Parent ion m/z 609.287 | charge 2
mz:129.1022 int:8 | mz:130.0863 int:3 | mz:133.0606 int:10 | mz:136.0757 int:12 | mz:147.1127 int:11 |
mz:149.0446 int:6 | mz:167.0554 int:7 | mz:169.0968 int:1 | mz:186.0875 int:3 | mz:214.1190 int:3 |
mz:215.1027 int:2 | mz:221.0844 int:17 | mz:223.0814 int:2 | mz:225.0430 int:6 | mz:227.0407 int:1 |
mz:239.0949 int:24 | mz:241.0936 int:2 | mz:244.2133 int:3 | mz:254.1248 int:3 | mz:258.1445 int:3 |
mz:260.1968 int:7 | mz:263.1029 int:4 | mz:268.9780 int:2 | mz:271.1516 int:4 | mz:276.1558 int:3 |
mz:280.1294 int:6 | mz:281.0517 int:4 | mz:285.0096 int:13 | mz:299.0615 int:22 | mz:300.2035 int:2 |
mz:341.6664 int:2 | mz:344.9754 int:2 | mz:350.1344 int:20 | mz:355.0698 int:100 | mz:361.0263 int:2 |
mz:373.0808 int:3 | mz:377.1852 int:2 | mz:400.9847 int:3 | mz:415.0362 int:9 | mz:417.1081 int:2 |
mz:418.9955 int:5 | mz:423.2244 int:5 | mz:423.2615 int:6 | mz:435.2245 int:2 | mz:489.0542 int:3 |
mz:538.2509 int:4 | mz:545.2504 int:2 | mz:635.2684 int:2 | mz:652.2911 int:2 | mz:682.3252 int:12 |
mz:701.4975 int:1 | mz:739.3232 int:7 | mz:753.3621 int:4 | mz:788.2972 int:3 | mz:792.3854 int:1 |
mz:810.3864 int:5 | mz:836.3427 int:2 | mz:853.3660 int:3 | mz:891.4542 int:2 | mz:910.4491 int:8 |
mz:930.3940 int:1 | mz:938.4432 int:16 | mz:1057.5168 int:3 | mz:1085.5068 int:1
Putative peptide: NRPAGADAGQFN (very high, 99%)
Formula: C50H76N18O18; Bonds covered: 6 of 11; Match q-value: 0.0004; Measured neutral mass: 1216.559 Da
Explained peaks:
133.0606,y1
254.1248,b2-NH3
263.1029,y2-NH3
271.1516,b2
280.1294,y2
341.6664,b7++
377.1852,b8++
682.3252,b7
753.3621,b8
810.3864,b9
910.4491,a10
930.3940,y10-NH3
938.4432,b10
1057.5168,a11
1085.5068,b11

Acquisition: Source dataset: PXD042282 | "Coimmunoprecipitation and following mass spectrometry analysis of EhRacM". This one is from Entamoeba histolytica HM-1:IMSS. The study asks which proteins bind the Rho small GTPase EhRacM, a negative regulator of macropinocytosis in Entamoeba histolytica. HA-tagged EhRacM and an empty HA vector (mock) were expressed in trophozoites, crosslinked, and immunoprecipitated with anti-HA. Three independent co-IP pairs were analysed by shotgun proteomics. For digestion, trypsin was used. The instrument in this experiment was Orbitrap Fusion Lumos.